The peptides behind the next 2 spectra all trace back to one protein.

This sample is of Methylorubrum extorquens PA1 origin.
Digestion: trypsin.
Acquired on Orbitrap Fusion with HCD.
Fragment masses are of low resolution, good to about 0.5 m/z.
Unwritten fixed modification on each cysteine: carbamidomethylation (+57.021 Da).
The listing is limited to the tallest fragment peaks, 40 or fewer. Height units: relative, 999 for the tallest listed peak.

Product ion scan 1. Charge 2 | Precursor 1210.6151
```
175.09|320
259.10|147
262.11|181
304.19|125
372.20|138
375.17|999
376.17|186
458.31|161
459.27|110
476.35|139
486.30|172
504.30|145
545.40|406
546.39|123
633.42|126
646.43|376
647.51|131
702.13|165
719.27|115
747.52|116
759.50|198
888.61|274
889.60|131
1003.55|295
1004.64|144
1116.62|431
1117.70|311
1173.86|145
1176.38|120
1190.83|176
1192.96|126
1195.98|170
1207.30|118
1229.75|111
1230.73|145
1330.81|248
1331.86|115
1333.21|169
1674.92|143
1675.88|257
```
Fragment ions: y1 = 175.09; y2 = 304.19; y5 = 545.40; y6 = 646.43; y7 = 759.50; y8 = 888.61; y9 = 1003.55; y10 = 1116.62; y11 = 1229.75; y12 = 1330.81; y15 = 1674.92; b3 = 262.11; b5 = 504.30; b6 = 633.42; b5-H2O = 486.30; a5 = 476.35; y3 or b4 = 375.17; y5+i = 546.39; y6+i = 647.51; y8+i = 889.60; y9+i = 1004.64; y10+i = 1117.70; y12+i = 1331.86
Best candidate: GFGLEEISEQTILDELTGIAER
Certainty: 0.99

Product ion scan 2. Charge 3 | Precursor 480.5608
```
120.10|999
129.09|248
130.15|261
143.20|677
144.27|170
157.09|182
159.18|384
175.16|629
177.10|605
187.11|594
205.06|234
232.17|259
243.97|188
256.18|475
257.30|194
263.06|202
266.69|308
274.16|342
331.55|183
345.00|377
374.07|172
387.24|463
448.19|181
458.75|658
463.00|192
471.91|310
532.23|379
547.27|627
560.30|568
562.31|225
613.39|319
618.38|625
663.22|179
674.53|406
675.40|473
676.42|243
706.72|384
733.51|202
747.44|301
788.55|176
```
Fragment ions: y1 = 175.16; y2 = 274.16; y3 = 387.24; y4 = 547.27; y5 = 618.38; y6 = 733.51; y9²⁺ = 562.31; b3 = 374.07; b4 = 560.30; y1-H2O = 157.09; y2-H2O = 256.18; a1 = 129.09; immonium F = 120.10; immonium W = 159.18
Best candidate: RCGWFDACLVR
Certainty: 0.99

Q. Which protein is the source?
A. Adenylosuccinate synthetase (purA, B7L289).

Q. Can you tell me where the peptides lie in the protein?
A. GFGLEEISEQTILDELTGIAER (175-196), RCGWFDACLVR (306-316).

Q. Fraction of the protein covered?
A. In residues: 33 of 430, or 8%.